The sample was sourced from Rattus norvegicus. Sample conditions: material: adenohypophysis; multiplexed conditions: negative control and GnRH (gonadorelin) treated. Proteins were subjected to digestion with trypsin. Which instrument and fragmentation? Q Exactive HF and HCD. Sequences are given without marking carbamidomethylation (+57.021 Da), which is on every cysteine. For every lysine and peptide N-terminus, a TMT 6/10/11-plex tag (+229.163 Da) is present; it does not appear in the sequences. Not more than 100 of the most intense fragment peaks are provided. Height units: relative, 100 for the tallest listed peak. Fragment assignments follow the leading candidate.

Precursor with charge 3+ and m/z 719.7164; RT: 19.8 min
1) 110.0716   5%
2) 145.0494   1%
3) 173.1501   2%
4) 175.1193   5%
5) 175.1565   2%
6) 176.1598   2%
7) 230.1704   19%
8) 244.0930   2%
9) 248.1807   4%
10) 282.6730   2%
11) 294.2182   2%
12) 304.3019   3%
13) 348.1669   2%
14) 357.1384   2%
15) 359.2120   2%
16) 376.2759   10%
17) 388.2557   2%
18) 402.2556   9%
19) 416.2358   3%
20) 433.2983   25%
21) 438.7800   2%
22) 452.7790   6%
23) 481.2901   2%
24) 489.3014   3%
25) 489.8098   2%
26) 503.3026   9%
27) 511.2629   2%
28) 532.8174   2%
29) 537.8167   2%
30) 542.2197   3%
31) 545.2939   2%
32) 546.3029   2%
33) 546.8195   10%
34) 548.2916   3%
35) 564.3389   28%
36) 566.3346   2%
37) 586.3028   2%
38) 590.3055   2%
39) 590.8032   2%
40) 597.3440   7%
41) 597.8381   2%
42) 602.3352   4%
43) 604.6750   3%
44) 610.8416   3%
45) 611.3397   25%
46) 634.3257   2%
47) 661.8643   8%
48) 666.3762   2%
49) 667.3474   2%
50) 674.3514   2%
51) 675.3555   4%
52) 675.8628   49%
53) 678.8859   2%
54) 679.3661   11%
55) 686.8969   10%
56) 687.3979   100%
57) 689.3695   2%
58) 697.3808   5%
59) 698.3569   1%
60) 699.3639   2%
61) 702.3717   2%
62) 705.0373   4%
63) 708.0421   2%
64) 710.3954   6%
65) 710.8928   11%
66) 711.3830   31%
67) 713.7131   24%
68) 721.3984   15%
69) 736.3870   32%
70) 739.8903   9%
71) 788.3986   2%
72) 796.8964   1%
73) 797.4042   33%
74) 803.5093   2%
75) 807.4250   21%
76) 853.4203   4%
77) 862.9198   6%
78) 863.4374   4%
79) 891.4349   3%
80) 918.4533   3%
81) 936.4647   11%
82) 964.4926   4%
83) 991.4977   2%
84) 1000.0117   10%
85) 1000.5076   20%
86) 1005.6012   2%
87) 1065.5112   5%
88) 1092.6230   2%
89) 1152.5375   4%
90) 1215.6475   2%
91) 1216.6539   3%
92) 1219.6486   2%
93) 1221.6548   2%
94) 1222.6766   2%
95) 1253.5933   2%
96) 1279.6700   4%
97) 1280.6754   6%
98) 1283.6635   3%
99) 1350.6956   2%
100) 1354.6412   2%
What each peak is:
ion	m/z
y1 +K	376.28
y2 +G	433.30
y3 +M	564.34
y3 2+	282.67
y4 +D	679.37
y5 +G	736.39
y6 +A	807.43
y7 +E	936.46
y8 +E	1065.51
y9 +S	1152.54
y10 +T	1253.59
y11 +T	1354.64
b1 2+ +K	294.22
b3 +SE	803.51
b3 2+	402.26
b4 2+ +T	452.78
b5 +T	1005.60
b5 2+	503.30
b6 +S	1092.62
b6 2+	546.82
b7 2+ +E	611.34
b8 2+ +E	675.86
b9 2+ +A	711.38
b10 2+ +G	739.89
b11 2+ +D	797.40
b12 2+ +M	862.92
b13 2+ +G	891.43
y7-H2O	918.45
b6-H2O 2+	537.82
b7-H2O 2+	602.34
b8-NH3 2+	667.35
b9-H2O 2+	702.37
b11-H2O 2+	788.40
prec-H2O 3+	713.71
int(AGD)	244.09
intact tag	230.17
Top candidate: KSETTSEEAGDMGK
Confidence in the match: 0.99
Molecular formula: C81[13C]12H156N19[15N]3O33S | Calculated monoisotopic mass: 2156.1239 Da | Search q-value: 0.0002 | Order not fixed by the main ion series: S2-E3